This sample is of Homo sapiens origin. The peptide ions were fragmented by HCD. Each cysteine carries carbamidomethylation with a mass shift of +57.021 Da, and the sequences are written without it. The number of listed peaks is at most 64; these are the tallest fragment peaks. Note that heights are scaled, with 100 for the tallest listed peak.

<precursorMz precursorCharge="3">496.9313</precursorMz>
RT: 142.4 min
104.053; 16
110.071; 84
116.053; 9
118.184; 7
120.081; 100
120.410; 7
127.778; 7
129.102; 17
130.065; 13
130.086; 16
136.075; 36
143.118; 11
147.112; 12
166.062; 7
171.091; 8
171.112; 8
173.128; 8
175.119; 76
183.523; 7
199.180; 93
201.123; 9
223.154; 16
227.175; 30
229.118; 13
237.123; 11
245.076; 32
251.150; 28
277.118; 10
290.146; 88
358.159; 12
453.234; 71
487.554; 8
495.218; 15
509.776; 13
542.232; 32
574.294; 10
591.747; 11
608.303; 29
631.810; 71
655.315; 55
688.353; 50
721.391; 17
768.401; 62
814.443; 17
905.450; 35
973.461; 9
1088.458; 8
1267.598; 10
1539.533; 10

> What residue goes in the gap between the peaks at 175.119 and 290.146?
That is a gap of 115.027, so it matches aspartate (D) (residue mass 115.027).

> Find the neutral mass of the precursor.
Subtract 1.00728 from the m/z and multiply the result by 3: 1487.772 Da.

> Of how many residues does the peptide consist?
12 residues in total.

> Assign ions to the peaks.
110.071 Imm-H; 175.119 y1; 199.180 a2; 201.123 int(LD-CO); 223.154 int(IH-CO); 227.175 b2; 229.118 int(LD); 245.076 int(DE); 251.150 int(IH); 290.146 y2; 358.159 int(LDE); 453.234 y7^2; 495.218 int(DEIH); 509.776 y8^2; 542.232 y4; 574.294 y9^2; 631.810 y10^2; 655.315 y5; 688.353 y11^2; 721.391 b6; 768.401 y6; 905.450 y7

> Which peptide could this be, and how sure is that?
1. ILDEIHLLHDDR 0.99

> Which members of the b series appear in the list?
b2 and b6.

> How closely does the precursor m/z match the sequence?
Theoretical m/z = 496.9317, thus error = -0.8 ppm.